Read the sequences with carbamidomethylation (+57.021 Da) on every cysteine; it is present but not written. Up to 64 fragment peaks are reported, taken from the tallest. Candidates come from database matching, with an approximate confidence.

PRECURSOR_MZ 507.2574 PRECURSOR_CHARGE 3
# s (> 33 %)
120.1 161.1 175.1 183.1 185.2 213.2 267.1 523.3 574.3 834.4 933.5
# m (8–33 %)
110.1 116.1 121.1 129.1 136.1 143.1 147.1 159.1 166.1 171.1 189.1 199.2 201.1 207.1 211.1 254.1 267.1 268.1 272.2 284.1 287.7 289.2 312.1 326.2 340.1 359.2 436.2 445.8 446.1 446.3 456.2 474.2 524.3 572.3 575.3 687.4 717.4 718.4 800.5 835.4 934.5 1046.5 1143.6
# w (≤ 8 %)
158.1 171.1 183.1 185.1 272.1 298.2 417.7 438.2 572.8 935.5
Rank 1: DPY(+79.97)MVFLKTGLR (confidence 99%)
Elemental formula: C67H107N16O20PS
Calculated monoisotopic mass: 1518.7306 Da
Precursor mass error: +13.0 ppm
Measured neutral mass: 1518.750 Da
Annotated peaks: 175.1 y1 | 446.3 y4 | 574.3 y5 | 287.7 y5 2+ | 687.4 y6 | 834.4 y7 | 417.7 y7 2+ | 933.5 y8 | 312.1 y8 3+ | 213.2 b2 | 456.2 b3 | 158.1 y1-NH3 | 438.2 b3-H2O | 185.2 a2 | 120.1 Imm-F | 575.3 y5 13C | 835.4 y7 13C | 934.5 y8 13C

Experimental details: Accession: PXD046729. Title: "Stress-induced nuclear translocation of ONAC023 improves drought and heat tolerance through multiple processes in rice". Sample from Oryza sativa. The study asks how the rice NAC transcription factor ONAC023 is moved into the nucleus under drought and heat stress. Anti-FLAG immunoprecipitation followed by mass spectrometry was done on seedlings of a line overexpressing FLAG-tagged ONAC023 and on wild-type seedlings, after drought or heat stress, in two repeats, to find interacting proteins. Seedlings crosslinked with EGS and formaldehyde, proteins extracted and immunoprecipitated with anti-FLAG magnetic beads, eluted, briefly run on SDS-PAGE, in-gel trypsin digestion; LC-MS/MS on Orbitrap Velos Pro. Conditions of this sample: strain: Zhonghua 11 (japonica); material: seedlings; extract: anti-FLAG immunoprecipitation, in-gel trypsin digest. The spectra were recorded on LTQ Orbitrap Velos. Fragments were measured at unit resolution, so match them within 0.5 m/z.